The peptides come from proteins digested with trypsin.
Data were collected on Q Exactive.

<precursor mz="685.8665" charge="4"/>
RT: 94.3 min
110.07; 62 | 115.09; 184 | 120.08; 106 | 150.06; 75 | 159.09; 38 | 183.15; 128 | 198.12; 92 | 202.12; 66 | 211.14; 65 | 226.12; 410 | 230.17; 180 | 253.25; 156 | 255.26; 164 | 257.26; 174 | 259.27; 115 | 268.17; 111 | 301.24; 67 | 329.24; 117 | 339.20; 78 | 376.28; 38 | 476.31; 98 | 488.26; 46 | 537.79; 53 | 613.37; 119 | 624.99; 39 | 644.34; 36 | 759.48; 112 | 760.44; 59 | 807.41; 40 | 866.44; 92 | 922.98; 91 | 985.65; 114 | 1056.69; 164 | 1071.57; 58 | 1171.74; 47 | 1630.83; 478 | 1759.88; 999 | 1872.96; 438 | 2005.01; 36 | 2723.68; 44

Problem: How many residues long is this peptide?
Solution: Peptide length = 21 residues.

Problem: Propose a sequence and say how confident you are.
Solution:
1. [TMT6plex]-VFHFWQIDRGDELPLGIPQLM (99%)

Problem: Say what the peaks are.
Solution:
- 110.07: imm. H
- 120.08: imm. F
- 150.06: y(1)
- 159.09: imm. W
- 183.15: internal LP-CO
- 198.12: internal PQ-CO
- 211.14: internal LP
- 226.12: internal PQ
- 230.17: cleaved tag
- 268.17: internal PLG
- 301.24: a(1)
- 329.24: b(1)
- 339.20: internal IPQ
- 476.31: b(2)
- 488.26: y(4)
- 537.79: b(6)^2+
- 613.37: b(3)
- 624.99: b(13)^3+
- 760.44: b(4)
- 807.41: b(11)-NH3^2+
- 1630.83: b(11)
- 1759.88: b(12)
- 1872.96: b(13)

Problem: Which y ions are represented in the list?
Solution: y1 and y4.

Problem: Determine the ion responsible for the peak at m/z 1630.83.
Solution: The identity of the m/z 1630.83 peak is b(11): the first 11 residues (VFHFWQIDRGD), charge 1+.

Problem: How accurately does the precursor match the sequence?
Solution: Calculated m/z 685.8675 implies an error of -1.5 ppm.

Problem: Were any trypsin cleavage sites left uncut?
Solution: The missed-cleavage count is 1, with no cut after R9.